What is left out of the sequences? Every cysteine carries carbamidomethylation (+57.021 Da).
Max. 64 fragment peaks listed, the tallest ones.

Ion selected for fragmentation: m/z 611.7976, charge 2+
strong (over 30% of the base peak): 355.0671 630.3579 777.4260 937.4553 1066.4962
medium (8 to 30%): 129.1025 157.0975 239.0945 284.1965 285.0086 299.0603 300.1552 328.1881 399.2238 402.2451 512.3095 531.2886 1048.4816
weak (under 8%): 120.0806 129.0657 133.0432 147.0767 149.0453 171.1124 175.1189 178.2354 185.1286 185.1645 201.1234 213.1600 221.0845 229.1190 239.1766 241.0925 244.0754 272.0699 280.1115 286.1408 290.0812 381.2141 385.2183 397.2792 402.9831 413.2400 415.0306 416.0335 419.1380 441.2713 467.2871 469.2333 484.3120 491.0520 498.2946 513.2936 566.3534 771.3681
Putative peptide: GVECFVENIR, 99%
PTMs: only the fixed ones
Elemental formula: C52H83N15O17S
Theoretical neutral mass: 1221.5812 Da
Precursor mass error: -0.5 ppm
Matched intensity: 49%
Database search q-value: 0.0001
Neutral mass: 1221.581 Da
Order not shown by the fragments: G1-V2, N8-I9
Annotation: {"y6": 777.4260, "y7": 937.4553, "y5": 630.3579, "y8": 1066.4962, "y4": 531.2886, "a2": 129.1025, "b2": 157.0975, "y3": 402.2451, "b9": 1048.4816, "y1": 175.1189, "EC internal": 290.0812, "EC-H2O internal": 272.0699, "b3": 286.1408, "VE internal": 229.1190, "Imm-F": 120.0806, "y7++": 469.2333, "y3-NH3": 385.2183, "VE-CO internal": 201.1234, "Imm-C(cam)": 133.0432}

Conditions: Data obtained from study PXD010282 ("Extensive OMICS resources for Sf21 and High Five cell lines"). Organisms in this study: Spodoptera frugiperda and Trichoplusia ni. Sample conditions: strain: High Five; material: cells; extract: tryptic peptides, high pH reversed-phase prefractionated; method: MaxQuant Andromeda peak list, HCD FTMS. Enzymatic digestion was performed using trypsin. Charge deconvolution was applied to those fragments whose charge was readable.